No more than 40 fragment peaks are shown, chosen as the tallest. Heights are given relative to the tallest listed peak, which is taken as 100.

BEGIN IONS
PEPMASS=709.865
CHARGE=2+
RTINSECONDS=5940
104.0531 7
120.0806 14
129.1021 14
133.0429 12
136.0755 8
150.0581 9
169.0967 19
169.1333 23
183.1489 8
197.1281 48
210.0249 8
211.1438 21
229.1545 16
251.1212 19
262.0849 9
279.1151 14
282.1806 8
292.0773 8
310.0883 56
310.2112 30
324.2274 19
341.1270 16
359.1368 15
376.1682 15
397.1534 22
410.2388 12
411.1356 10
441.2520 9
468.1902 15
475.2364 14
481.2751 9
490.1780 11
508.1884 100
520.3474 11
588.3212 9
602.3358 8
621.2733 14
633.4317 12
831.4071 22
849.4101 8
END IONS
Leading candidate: MFPVIPLLPTC(cam)M
Chance of being right: 99%
Alternatives: nothing close
Mods: carbamidomethylation on C11
Chemical formula: C66H107N13O15S3
Calculated monoisotopic mass: 1417.7172 Da
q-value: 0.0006
Organism: Homo sapiens
Precursor neutral mass: 1417.715 Da
Termini: one end was not made by the enzyme
Ions assigned: y1 at 150.0581 | y2 at 310.0883 | y3 at 411.1356 | y4 at 508.1884 | y5 at 621.2733 | y7 at 831.4071 | b2 at 279.1151 | b3 at 376.1682 | b4 at 475.2364 | b5 at 588.3212 | y2-H2O at 292.0773 | y4-H2O at 490.1780 | a2 at 251.1212 | internal-PV-CO at 169.1333 | internal-IP-CO at 183.1489 | internal-PV at 197.1281 | internal-IP at 211.1438 | internal-TC(cam) at 262.0849 | internal-PVI at 310.2112 | internal-IPL at 324.2274 | internal-PTC(cam)-H2O at 341.1270 | internal-PTC(cam) at 359.1368 | internal-PVIPL at 520.3474 | internal-PVIPLL at 633.4317 | Imm-M at 104.0531 | Imm-F at 120.0806 | Imm-C(cam) at 133.0429

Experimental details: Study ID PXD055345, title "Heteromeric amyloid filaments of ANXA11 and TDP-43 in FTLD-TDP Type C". Biological source: Homo sapiens. Recorded for this sample: material: prefrontal cortex, sarkosyl-insoluble filament extract; clinical group: FTLD-TDP type C; extract: sarkosyl-insoluble, chymotrypsin digest; fraction: 4. Peptides were produced with chymotrypsin as the protease. MS instrument: Q Exactive Plus | fragmentation: HCD.